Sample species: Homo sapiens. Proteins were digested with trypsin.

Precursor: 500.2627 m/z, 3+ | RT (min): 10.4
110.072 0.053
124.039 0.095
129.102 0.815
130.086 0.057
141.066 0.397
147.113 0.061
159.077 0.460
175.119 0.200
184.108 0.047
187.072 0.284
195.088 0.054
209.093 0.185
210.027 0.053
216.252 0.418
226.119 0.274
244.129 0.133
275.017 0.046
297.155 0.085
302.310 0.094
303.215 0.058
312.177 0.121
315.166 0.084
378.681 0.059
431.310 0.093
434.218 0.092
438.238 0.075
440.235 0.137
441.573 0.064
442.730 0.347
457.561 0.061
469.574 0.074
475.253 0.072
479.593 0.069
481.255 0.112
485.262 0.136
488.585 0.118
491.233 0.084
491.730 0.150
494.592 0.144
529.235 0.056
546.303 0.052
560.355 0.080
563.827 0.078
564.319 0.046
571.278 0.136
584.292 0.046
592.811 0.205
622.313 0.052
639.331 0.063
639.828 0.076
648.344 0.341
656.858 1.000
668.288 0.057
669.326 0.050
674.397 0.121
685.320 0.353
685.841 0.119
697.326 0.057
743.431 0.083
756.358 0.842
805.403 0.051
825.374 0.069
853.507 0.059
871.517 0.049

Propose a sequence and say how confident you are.
1. GEGERPAQNEKRK - 99%

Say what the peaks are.
656.858 = y11++; 129.102 = y1-H2O; 159.077 = a2; 648.344 = y11-NH3++; 187.072 = b2; 494.592 = p-NH3+++; 674.397 = y5; 481.255 = y12+++; 431.310 = y3; 297.155 = int PAQ; 560.355 = y4; 563.827 = y9++; 438.238 = y11+++; 147.113 = y1; 303.215 = y2; 130.086 = y1-NH3; 697.326 = b7; 529.235 = b5